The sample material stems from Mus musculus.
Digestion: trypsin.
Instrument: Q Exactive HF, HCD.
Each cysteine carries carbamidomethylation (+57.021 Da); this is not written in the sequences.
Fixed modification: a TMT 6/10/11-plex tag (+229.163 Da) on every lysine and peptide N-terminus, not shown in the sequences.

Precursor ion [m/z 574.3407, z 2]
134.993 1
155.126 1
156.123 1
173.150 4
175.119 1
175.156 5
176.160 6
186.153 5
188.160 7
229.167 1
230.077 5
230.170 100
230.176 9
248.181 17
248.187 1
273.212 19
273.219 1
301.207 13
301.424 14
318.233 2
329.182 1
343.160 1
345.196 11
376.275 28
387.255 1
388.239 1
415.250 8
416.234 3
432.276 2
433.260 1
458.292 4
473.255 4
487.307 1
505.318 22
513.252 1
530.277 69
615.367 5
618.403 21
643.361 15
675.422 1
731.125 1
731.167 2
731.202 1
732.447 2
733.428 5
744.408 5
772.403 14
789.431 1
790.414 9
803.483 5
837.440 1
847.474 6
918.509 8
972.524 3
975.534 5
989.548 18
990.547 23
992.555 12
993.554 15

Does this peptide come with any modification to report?
None to report.

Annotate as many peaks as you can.
230.170 (tag ion), 345.196 (b1), 376.275 (y1), 388.239 (a2), 416.234 (b2), 473.255 (b3), 487.307 (y2-H2O), 505.318 (y2), 530.277 (b4), 615.367 (a5), 618.403 (y3), 643.361 (b5), 675.422 (y4), 732.447 (y5), 744.408 (a6), 772.403 (b6), 803.483 (y6)

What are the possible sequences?
DAGGIEK, probability 99%

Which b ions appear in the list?
b1, b2, b3, b4, b5 and b6.

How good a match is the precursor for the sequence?
Using the theoretical m/z of 574.3398, one obtains an error of +1.6 ppm.